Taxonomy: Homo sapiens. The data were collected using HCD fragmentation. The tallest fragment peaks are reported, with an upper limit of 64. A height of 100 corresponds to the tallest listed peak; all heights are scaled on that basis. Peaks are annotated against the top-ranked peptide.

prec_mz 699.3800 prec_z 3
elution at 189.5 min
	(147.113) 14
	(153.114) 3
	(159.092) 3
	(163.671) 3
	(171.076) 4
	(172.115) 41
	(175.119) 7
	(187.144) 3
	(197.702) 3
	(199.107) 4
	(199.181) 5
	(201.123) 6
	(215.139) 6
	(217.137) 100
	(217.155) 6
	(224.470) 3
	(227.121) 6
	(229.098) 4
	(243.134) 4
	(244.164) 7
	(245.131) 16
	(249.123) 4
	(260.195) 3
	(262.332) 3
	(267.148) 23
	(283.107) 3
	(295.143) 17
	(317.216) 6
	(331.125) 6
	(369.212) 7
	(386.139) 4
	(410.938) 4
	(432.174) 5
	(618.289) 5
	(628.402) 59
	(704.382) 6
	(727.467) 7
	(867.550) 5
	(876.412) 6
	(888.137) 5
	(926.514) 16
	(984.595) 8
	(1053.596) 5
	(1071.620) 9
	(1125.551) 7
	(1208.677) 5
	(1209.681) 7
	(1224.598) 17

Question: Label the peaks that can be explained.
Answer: 147.113 -> y1, 260.195 -> y2, 317.216 -> y3, 628.402 -> y6, 727.467 -> y7, 984.595 -> y9, 1071.620 -> y10, 1208.677 -> y11, 926.514 -> y17^2+, 245.131 -> b2, 1053.596 -> y10-H2O, 227.121 -> b2-H2O, 217.137 -> a2, 187.144 -> internal IT-CO, 199.107 -> internal PT, 215.139 -> internal IT, 331.125 -> internal SQD, 369.212 -> internal AVPT, 432.174 -> internal TSQD, 159.092 -> imm W, 1209.681 -> y11 isotope

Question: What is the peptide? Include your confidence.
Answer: MITSQDVLHSWAVPTLGLK (99%)